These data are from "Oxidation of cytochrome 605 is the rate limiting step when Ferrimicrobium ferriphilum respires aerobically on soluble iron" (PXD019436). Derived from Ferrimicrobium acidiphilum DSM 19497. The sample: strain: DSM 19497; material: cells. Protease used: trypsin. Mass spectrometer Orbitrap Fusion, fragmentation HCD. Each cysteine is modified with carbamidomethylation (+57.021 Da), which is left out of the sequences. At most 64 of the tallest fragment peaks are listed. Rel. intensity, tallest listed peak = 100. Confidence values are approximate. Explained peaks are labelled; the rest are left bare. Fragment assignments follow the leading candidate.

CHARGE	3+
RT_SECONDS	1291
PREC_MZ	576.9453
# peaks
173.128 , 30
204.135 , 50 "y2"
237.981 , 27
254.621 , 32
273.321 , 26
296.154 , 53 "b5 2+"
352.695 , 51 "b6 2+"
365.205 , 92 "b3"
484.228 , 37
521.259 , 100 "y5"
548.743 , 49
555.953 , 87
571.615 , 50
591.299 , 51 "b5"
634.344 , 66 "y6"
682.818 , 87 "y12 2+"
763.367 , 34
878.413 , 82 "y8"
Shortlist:
1. ARHPELM[Oxidation]DEITTN[Deamidated]GK [almost certain, 98%]
Modifications: oxidation on M7 and deamidation on N13
Precursor error: -0.4 ppm
Matched intensity: 63%
Cleavages seen: 7 of 14
Protein: ATP synthase subunit alpha (atpA, A0A0D8FX63)
Protein positions: 470-484
Protein's organism: Ferrimicrobium acidiphilum
Precursor neutral mass: 1727.814 Da
Residues whose order the peaks leave open: A1-H3, P4-E5, D8-E9, T11-N13, G14-K15